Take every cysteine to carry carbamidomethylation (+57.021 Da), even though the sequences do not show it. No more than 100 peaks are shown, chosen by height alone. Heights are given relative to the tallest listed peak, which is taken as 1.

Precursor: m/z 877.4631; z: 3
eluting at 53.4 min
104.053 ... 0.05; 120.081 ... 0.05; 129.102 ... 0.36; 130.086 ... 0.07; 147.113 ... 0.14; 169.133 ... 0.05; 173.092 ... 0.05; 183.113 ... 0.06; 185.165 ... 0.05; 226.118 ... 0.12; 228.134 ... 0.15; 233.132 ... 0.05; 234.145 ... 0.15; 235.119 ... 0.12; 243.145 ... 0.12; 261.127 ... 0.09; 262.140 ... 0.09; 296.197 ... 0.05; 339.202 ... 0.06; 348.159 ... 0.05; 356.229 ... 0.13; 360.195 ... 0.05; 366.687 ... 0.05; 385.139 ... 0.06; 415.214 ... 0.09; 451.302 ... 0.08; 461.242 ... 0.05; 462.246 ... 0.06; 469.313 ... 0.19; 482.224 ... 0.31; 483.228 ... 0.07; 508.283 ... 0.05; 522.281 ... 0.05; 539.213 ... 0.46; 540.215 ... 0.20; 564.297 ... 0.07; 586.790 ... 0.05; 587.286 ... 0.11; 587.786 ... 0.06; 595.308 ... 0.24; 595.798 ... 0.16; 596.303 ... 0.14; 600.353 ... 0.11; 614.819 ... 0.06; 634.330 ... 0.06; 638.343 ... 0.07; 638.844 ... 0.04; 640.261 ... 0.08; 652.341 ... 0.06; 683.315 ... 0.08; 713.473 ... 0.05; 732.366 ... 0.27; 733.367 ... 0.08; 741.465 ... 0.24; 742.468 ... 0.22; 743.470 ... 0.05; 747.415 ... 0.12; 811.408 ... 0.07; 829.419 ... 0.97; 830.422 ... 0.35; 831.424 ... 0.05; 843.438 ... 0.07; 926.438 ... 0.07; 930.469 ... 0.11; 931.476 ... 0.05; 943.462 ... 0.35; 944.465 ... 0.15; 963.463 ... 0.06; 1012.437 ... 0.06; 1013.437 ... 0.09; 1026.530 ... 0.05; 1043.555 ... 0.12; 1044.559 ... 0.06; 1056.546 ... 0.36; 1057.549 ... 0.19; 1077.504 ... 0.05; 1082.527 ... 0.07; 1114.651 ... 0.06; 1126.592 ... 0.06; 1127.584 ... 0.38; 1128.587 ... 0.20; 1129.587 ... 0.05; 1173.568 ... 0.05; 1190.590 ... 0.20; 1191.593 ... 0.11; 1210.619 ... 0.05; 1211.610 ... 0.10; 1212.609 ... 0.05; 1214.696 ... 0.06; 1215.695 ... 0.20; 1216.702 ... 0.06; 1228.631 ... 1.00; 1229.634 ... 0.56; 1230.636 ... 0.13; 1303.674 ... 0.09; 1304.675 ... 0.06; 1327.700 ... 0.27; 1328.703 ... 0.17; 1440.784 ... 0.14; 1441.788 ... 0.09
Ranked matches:
- INKLMNESLM[Oxidation]LVTALNPHIGYDK: firm
PTMs: oxidation on M10
Theoretical neutral mass: 2629.3608 Da
Precursor error: +2.5 ppm
Cleavages seen: 19 of 22
From protein: Fumarate hydratase, mitochondrial (FH, P07954)
Position in protein: 445-467
Species: Homo sapiens
Residues the ladder does not order: I1-N2, N6-E7, G20-Y21
Assignments: {"147.113": "y1", "262.140": "y2", "482.224": "y4", "595.308": "y5", "732.366": "y6", "366.687": "y6 2+", "829.419": "y7", "415.214": "y7 2+", "943.462": "y8", "1056.546": "y9", "1127.584": "y10", "564.297": "y10 2+", "1228.631": "y11", "614.819": "y11 2+", "1327.700": "y12", "1440.784": "y13", "228.134": "b2", "356.229": "b3", "469.313": "b4", "600.353": "b5", "843.438": "b7", "930.469": "b8", "1043.555": "b9", "522.281": "b9 2+", "1190.590": "b10", "595.798": "b10 2+", "1303.674": "b11", "652.341": "b11 2+", "129.102": "y1-H2O", "130.086": "y1-NH3", "811.408": "y7-H2O", "926.438": "y8-NH3", "1210.619": "y11-H2O", "1211.610": "y11-NH3", "339.202": "b3-NH3", "451.302": "b4-H2O", "1026.530": "b9-NH3", "1126.592": "b10-CH4SO", "1173.568": "b10-NH3", "586.790": "b10-H2O 2+", "587.286": "b10-NH3 2+", "173.092": "int TA", "233.132": "int LM[Oxidation]-CO", "235.119": "int PH", "243.145": "int NK", "261.127": "int LM[Oxidation]", "348.159": "int SLM[Oxidation]", "360.195": "int M[Oxidation]LV", "461.242": "int SLM[Oxidation]L", "462.246": "int LNPH", "683.315": "int PHIGYD", "104.053": "immonium M", "483.228": "y4 13C", "587.786": "b10-NH3 2+ 13C", "596.303": "b10 2+ 13C", "733.367": "y6 13C", "830.422": "y7 13C", "831.424": "y7 13C2", "931.476": "b8 13C", "944.465": "y8 13C", "1044.559": "b9 13C", "1057.549": "y9 13C", "1128.587": "y10 13C", "1129.587": "y10 13C2", "1191.593": "b10 13C", "1212.609": "y11-NH3 13C", "1229.634": "y11 13C", "1230.636": "y11 13C2", "1304.675": "b11 13C", "1328.703": "y12 13C", "1441.788": "y13 13C"}

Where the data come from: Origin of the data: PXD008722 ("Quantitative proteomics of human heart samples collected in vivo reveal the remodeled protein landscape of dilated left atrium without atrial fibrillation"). Sample species: Homo sapiens. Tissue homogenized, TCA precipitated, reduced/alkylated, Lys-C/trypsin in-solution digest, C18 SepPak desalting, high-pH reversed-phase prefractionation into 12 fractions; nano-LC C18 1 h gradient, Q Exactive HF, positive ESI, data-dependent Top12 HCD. Experimental condition: material: right atrium biopsy; clinical group: mitral valve regurgitation; fraction: 6. Digestion was done with trypsin. Fragmentation type: HCD.